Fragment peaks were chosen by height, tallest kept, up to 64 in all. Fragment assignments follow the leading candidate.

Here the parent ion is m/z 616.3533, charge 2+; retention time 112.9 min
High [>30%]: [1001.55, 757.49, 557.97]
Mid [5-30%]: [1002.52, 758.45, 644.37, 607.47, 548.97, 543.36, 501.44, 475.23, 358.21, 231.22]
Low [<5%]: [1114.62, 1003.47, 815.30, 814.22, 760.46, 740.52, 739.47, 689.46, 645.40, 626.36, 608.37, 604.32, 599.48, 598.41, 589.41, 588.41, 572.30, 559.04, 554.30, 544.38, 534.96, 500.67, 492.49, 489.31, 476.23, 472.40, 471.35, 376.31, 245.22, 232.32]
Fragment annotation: 231.22 y2; 472.40 b2; 475.23 y4; 476.23 y4 iso1; 543.36 b3; 544.38 b3 iso1; 588.41 y5; 589.41 y5 iso1; 607.47 parent-18^2+; 626.36 b4-18; 644.37 b4; 645.40 b4 iso1; 739.47 b5-18; 740.52 b5-18 iso1; 757.49 b5; 758.45 b5 iso1; 1001.55 b7; 1002.52 b7 iso1; 1114.62 b8
Peptide matches:
- (+229.16)-LEATIN(+0.98)ELV	95%
Elemental formula: C52[13C]4H95N10[15N]O19
Mass error: +0.8 ppm
Cleavages seen: 6 of 8
Protein match: Thioredoxin (TXN, P10599)
Position in protein: 97-105
Taxon: Homo sapiens
Observed mass: 1230.692 Da
Order not fixed by the main ion series: L1-E2, N6-E7

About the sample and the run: The sample material stems from Homo sapiens. Protease: trypsin. Tandem mass spectra were obtained by CID. The fragment scans are low resolution (about ±0.5 m/z).